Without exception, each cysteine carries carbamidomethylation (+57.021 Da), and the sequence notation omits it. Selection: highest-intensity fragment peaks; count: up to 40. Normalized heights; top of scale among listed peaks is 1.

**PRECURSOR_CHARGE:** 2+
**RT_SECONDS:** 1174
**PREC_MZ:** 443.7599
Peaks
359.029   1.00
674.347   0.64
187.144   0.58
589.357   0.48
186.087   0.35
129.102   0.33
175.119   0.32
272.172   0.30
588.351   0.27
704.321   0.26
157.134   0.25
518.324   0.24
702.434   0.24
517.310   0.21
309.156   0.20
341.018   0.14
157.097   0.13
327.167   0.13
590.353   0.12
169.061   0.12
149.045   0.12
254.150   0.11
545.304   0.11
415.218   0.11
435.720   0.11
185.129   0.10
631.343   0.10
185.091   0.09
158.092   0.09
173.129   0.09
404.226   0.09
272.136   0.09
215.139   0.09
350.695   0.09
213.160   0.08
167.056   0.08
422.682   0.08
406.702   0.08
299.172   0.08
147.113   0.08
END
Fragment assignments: 175.119 (y1 +R), 404.226 (y3 +QT), 517.310 (y4 +I), 588.351 (y5 +A), 186.087 (b2 +AN), 299.172 (b3 +I), 169.061 (b2-NH3), 158.092 (a2)
Proposed sequence: ANIAIQTR (0.99)
Monoisotopic mass: 885.5032 Da
Matched intensity: 19%
Observed mass: 885.505 Da

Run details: Source species: Moorella thermoacetica ATCC 39073. Protease: trypsin. For these measurements the instrument was Orbitrap Fusion Lumos and fragmentation was done by HCD.